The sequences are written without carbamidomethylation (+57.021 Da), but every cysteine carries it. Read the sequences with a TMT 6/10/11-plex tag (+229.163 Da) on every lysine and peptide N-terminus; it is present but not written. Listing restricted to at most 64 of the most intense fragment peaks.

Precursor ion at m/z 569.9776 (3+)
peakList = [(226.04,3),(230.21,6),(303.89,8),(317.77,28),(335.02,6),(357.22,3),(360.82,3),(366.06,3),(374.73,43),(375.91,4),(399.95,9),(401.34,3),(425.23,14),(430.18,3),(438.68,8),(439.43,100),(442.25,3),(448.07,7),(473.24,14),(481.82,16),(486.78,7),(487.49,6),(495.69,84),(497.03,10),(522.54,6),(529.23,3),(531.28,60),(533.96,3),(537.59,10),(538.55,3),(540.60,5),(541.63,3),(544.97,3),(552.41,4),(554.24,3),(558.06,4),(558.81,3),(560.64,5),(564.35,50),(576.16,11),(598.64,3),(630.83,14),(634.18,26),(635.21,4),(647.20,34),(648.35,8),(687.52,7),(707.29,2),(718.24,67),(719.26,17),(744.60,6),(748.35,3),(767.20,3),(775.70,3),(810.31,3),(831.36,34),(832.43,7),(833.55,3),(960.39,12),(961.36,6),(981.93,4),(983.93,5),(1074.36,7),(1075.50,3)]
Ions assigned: 439.43 is y(6)++; 531.28 is y(8)++ +PS; 647.20 is b(4); 831.36 is b(6) +PS; 473.24 is b(7)++ +L; 537.59 is b(8)++ +E; 564.35 is precursor-H2O+++; 648.35 is b(4) 13C; 832.43 is b(6) 13C
Peptide matches:
1) DSQSPSLETTGK (0.80)
Measured neutral mass: 1706.911 Da

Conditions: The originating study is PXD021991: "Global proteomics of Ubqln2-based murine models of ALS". The study covers Homo sapiens and Mus musculus. Sample details: material: hippocampus; tmt channels: Ubqln2 knockout and wild type littermates mixed; method: TMT10-plex SPS-MS3, Orbitrap Fusion; fraction: 6. Proteins were proteolysed with trypsin. Method used for fragmentation: CID. Fragments were measured at unit resolution, so match them within 0.5 m/z.